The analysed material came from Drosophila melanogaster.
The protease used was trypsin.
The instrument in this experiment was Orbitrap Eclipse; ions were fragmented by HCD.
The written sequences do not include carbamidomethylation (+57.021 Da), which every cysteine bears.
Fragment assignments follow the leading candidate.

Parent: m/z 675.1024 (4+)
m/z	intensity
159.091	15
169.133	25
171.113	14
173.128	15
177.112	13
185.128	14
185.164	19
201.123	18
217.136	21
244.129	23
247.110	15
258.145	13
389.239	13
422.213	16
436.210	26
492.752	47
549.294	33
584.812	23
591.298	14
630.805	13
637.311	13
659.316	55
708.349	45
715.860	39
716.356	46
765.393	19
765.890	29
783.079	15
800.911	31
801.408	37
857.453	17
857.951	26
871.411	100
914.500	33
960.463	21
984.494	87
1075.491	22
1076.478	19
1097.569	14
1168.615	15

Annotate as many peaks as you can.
{"871.411": "b7", "984.494": "b8", "659.316": "y13^2", "492.752": "b8^2", "716.356": "y14^2 isotope", "708.349": "b6", "715.860": "y14^2", "801.408": "y16^2 isotope", "549.294": "b9^2", "800.911": "y16^2", "765.890": "y15^2 isotope", "436.210": "b7^2", "857.951": "y17^2 isotope", "244.129": "int. KD", "584.812": "b10^2", "1075.491": "y10", "960.463": "y9", "765.393": "y15^2", "857.453": "y17^2", "1168.615": "b10", "171.113": "int. VA", "185.128": "int. LA", "591.298": "y5", "258.145": "y2-18", "389.239": "y3", "630.805": "y12^2", "637.311": "b5"}

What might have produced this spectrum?
M[Oxidation]RYVAAYLLAVLGGKDSPANSDLEK
Assignment confidence: very high, 99%

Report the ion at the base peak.
Ion: b7. m/z: 871.411. Corresponds to the first 7 residues (MRYVAAY), charge 1+.

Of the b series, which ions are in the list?
b5, b6, b7, b8, b9 and b10.

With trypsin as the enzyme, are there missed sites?
2 in total, after R2 and K15.

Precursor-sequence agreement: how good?
The m/z calculates to 675.1034, so the error is -1.4 ppm.